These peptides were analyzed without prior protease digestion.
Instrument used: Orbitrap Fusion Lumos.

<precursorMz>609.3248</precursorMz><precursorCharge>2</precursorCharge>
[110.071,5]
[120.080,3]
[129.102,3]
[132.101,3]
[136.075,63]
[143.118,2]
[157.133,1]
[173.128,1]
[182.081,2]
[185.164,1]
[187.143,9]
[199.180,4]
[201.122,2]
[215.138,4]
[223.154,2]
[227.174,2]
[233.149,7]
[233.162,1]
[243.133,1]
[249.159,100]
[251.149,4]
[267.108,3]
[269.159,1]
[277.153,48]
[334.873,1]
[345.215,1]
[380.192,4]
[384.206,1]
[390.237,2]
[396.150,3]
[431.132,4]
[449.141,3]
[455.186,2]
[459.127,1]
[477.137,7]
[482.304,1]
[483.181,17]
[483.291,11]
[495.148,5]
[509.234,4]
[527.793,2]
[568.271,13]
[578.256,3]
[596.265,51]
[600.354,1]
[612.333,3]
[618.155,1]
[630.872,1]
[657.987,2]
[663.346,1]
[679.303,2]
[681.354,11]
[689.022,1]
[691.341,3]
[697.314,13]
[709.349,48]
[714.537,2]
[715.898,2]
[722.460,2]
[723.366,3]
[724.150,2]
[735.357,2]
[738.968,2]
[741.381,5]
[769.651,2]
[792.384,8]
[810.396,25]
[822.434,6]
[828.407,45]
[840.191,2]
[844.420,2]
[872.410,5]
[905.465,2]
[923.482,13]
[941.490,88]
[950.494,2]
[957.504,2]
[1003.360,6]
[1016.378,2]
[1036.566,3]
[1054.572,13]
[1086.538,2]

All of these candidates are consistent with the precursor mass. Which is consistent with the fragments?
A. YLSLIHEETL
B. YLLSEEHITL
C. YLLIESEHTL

Answer: B
Series b and y, matched ions: 8 for A, 14 for B and 9 for C.

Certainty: 0.99
Fragment ions: immonium H at 110.07, y1 at 132.10, immonium Y at 136.08, internal LS-CO at 173.13, internal LL-CO at 199.18, internal LS at 201.12, y2-H2O at 215.14, internal HI-CO at 223.15, internal LL at 227.17, y2 at 233.15, a2 at 249.16, internal HI at 251.15, internal EH at 267.11, b2 at 277.15, internal EHI at 380.19, b3 at 390.24, internal EEH at 396.15, internal SEEH at 483.18, y4 at 483.29, internal EEHI at 509.23, y9^2 at 527.79, y5 at 612.33, y6-H2O at 723.37, b6 at 735.36, y6 at 741.38, y7-H2O at 810.40, y7 at 828.41, a7 at 844.42, b7 at 872.41, y8-H2O at 923.48, y8 at 941.49, y9-H2O at 1036.57, y9 at 1054.57, b9 at 1086.54